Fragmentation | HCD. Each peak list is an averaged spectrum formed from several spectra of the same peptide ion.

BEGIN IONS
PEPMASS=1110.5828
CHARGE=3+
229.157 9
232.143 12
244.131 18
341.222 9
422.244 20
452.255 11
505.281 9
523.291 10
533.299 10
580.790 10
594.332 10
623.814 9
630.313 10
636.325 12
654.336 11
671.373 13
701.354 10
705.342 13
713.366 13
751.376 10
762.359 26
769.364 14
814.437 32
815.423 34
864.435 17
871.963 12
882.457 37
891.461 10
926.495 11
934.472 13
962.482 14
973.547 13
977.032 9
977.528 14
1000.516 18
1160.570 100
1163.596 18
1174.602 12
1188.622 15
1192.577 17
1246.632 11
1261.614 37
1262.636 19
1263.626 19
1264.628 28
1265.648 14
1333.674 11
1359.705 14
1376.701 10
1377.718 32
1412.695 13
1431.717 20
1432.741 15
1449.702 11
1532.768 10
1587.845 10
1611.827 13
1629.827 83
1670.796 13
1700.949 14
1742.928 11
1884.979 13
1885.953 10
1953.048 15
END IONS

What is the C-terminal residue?
K (lysine).

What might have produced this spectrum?
SEGKDIAIWYTLPILPTGLTPEGMNVLSDAK (0.99)

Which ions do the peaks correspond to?
244.131 → internal-KD
533.299 → y5
580.790 → y11++
623.814 → b11-H2O++
630.313 → b6
701.354 → b7
814.437 → b8
815.423 → y16++
871.963 → y17++
934.472 → y9
977.032 → y19++
977.528 → y19++ M+1
1000.516 → b9
1160.570 → y11
1163.596 → b10
1246.632 → b11-H2O
1261.614 → y12
1262.636 → y12 M+1
1263.626 → y12 M+2
1264.628 → b11
1265.648 → b11 M+1
1359.705 → b12-H2O
1377.718 → b12
1431.717 → y14
1432.741 → y14 M+1
1532.768 → y15
1587.845 → b14
1611.827 → y16-H2O
1629.827 → y16
1700.949 → b15
1742.928 → y17
1953.048 → y19